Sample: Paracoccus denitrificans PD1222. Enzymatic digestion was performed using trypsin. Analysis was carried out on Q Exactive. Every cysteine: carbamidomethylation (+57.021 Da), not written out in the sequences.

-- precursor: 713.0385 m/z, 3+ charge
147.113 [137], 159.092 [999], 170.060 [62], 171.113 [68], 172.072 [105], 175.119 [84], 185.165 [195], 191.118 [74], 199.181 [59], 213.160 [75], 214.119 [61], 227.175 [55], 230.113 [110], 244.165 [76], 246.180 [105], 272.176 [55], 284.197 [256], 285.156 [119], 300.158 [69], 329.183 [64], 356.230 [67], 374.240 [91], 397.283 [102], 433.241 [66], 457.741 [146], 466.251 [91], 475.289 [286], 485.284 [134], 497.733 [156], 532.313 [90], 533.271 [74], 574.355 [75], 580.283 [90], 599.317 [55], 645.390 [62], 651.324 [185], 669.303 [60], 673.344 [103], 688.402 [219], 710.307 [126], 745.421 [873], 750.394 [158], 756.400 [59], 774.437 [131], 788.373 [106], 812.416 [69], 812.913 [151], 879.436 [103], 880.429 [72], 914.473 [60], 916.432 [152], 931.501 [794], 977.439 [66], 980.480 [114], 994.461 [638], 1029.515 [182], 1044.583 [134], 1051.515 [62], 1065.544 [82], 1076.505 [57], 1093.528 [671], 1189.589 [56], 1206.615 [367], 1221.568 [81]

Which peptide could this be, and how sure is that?
NGLTGHAVEDVIWGNVTQVK
Est. probability: 99%

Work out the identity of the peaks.
147.113,y1
159.092,imm W
171.113,int. GL
172.072,b2
185.165,int. VI-28
213.160,int. VI
214.119,int. NV
230.113,int. TQ
246.180,y2
285.156,b3
300.158,int. AVE
329.183,int. VTQ
356.230,y3-18
374.240,y3
457.741,y8-17^2+
466.251,y8^2+
475.289,y4
497.733,b10^2+
574.355,y5
580.283,b6
651.324,b7
688.402,y6
745.421,y7
750.394,b8
879.436,b9
914.473,y8-17
931.501,y8
977.439,b10-17
994.461,b10
1044.583,y9
1076.505,b11-17
1093.528,b11
1189.589,b12-17
1206.615,b12

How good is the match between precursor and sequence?
The m/z calculates to 713.0394, so the error is -1.3 ppm.

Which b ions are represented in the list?
b2, b3, b6, b7, b8, b9, b10, b11 and b12.

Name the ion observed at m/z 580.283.
The peak at m/z 580.283 is b6: the first 6 residues (NGLTGH), charge 1+.

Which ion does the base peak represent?
m/z 159.092 corresponds to imm W, i.e. the immonium ion of tryptophan.